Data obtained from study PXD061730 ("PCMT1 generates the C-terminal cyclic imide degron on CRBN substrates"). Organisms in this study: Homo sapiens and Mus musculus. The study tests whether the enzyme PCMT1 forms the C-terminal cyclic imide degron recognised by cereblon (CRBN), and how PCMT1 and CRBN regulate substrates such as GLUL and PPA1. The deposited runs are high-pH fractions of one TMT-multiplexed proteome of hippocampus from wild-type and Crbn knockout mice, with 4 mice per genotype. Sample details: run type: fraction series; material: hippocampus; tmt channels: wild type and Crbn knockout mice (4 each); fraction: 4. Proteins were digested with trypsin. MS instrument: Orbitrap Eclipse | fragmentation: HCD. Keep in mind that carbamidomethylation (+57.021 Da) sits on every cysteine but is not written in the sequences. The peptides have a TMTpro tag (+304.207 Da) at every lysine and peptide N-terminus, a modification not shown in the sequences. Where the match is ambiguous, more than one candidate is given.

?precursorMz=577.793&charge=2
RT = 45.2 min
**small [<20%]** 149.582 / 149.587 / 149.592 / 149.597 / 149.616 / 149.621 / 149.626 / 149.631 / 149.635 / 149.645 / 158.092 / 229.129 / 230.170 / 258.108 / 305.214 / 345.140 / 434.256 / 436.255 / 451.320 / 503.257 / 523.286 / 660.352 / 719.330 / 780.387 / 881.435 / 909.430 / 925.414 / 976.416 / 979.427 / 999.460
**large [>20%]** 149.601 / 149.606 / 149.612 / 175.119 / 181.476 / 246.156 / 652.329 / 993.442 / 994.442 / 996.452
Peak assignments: 158.09 [y(1)-NH3], 175.12 [y(1)], 229.13 [y(2)-NH3], 246.16 [y(2)], 305.21 [tag ion], 345.14 [internal SEQ], 436.26 [b(1)], 503.26 [y(4)], 523.29 [b(2)], 652.33 [b(3)], 719.33 [y(6)], 780.39 [b(4)], 881.44 [a(5)], 909.43 [b(5)]
Assignment: MSEQEAR - confident
Modifications: only the fixed ones | Elemental formula: C40[13C]7H80N12[15N]2O17S | Theoretical neutral mass: 1153.5722 Da | Share of listed intensity explained: 30% | Cleavages seen: 6 of 6 | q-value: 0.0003 | Measured neutral mass: 1153.571 Da | Order taken from the database: none